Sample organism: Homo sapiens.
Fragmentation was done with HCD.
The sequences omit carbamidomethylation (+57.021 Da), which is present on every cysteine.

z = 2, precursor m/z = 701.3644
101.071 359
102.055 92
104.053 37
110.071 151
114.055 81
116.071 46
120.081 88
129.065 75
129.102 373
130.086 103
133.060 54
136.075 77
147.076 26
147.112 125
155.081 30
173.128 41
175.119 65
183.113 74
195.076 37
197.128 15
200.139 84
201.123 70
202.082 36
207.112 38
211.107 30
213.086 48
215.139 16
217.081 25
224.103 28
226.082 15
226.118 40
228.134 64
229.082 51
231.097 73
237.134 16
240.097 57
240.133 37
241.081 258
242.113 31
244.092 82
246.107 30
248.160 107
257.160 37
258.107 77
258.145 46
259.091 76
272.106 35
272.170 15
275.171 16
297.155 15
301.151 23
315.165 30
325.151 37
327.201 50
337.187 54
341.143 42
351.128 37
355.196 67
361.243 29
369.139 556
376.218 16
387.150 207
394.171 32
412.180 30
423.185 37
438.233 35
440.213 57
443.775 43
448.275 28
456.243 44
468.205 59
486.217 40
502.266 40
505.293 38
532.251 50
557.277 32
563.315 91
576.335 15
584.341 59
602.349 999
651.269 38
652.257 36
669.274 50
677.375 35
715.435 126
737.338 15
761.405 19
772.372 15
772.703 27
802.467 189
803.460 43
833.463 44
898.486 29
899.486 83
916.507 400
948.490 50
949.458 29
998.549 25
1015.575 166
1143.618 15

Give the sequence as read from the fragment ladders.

Given a precursor m/z of 701.3644 and a charge of 2+, the neutral mass equals 1400.714 Da.

The y series goes from the C-terminus, and its starting value is water plus a proton (19.018):
y1 147.112: +128.094 = K
y2 248.160: +101.048 = T
y3 361.243: +113.083 = L/I
y4 448.275: +87.032 = S
y5 505.293: +57.018 = G
y6 602.349: +97.056 = P
y7 715.435: +113.086 = L/I
y8 802.467: +87.032 = S
y9 916.507: +114.040 = N
y10 1015.575: +99.068 = V
Final y -> MH+: 386.15 = residues not identified by this step

Start at 1.007 (a proton) and follow the b series from the N-terminus:
b2 259.091: +258.084 = a gap consistent with E + E
b3 387.150: +128.059 = Q
b4 486.217: +99.067 = V

Putting the steps together: [258.084 Da]QVNSLPGSLTK. This is not a full sequence. Read L as L or I.

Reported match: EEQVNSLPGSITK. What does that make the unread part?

258.084: EE, 258.085 by calculation
Its calculated mass is 1400.715 Da, and the precursor gives 1400.714.

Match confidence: confident
Fragment matches: 602.35 [y6], 369.14 [b3-H2O], 916.51 [y9], 129.10 [y1-H2O], 101.07 [immonium Q], 241.08 [b2-H2O], 387.15 [b3], 802.47 [y8], 1015.58 [y10], 715.44 [y7], 147.11 [y1], 248.16 [y2], 130.09 [y1-NH3], 102.06 [a1], 563.32 [y11-H2O^2], 200.14 [int(QV-CO)], 899.49 [y9-NH3], 258.11 [int(EQ)], 259.09 [b2], 183.11 [int(SL-H2O)], 231.10 [a2], 201.12 [int(SL)], 355.20 [int(SLPG)], 228.13 [int(QV)], 584.34 [y6-H2O], 468.21 [b4-H2O], 240.10 [int(EQ-H2O)], 258.15 [int(GSI)], 456.24 [int(PGSIT)], 173.13 [int(SL-CO)], 486.22 [b4], 505.29 [y5], 240.13 [int(GSI-H2O)], 202.08 [int(NS)], 242.11 [int(PGS)], 155.08 [int(PG)], 315.17 [int(NSL)], 361.24 [y3], 224.10 [int(PGS-H2O)], 448.28 [y4], 998.55 [y10-NH3], 301.15 [int(VNS)], 215.14 [int(IT)], 197.13 [int(IT-H2O)], 297.16 [int(NSL-H2O)]